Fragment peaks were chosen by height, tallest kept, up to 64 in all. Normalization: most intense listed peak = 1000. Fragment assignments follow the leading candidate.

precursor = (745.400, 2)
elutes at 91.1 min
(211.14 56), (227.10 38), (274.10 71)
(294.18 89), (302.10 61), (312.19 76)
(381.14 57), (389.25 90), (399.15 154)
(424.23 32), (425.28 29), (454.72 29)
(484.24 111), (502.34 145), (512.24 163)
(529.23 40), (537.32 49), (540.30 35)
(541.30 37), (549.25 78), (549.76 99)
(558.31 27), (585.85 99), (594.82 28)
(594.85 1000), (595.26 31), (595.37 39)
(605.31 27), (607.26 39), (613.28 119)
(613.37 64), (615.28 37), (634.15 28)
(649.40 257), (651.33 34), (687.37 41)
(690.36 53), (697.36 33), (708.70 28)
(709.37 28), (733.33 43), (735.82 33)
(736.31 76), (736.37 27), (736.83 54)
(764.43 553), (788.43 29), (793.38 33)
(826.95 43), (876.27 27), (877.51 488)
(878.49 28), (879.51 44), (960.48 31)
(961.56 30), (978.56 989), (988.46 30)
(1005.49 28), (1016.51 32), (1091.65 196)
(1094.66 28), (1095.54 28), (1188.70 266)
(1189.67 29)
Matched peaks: 211.14 (internal PI), 227.10 (internal EP), 274.10 (a3), 294.18 (internal PIT-H2O), 302.10 (b3), 312.19 (internal PIT), 381.14 (b4-H2O), 389.25 (y3), 399.15 (b4), 425.28 (internal PITL), 484.24 (a5), 502.34 (y4), 512.24 (b5), 537.32 (y9-H2O^2), 540.30 (internal PITLD), 585.85 (y10-H2O^2), 594.85 (y10^2), 613.28 (b6), 649.40 (y5), 687.37 (internal PITLDF), 764.43 (y6), 877.51 (y7), 978.56 (y8), 988.46 (b9), 1091.65 (y9), 1188.70 (y10)
Rank 1: N[Deamidated]GEPITLDFITIR, 0.98
Modifications: deamidation on N1
Chemical formula: C67H108N16O22
Backbone bonds with an ion: 8 of 12

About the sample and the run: Taxon: Adineta vaga. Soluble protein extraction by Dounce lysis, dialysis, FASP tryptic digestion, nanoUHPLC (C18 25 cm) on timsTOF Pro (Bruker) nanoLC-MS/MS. Sample details: material: whole animal soluble protein extract. Peptides were generated by digestion with trypsin. The spectra were recorded on timsTOF Pro.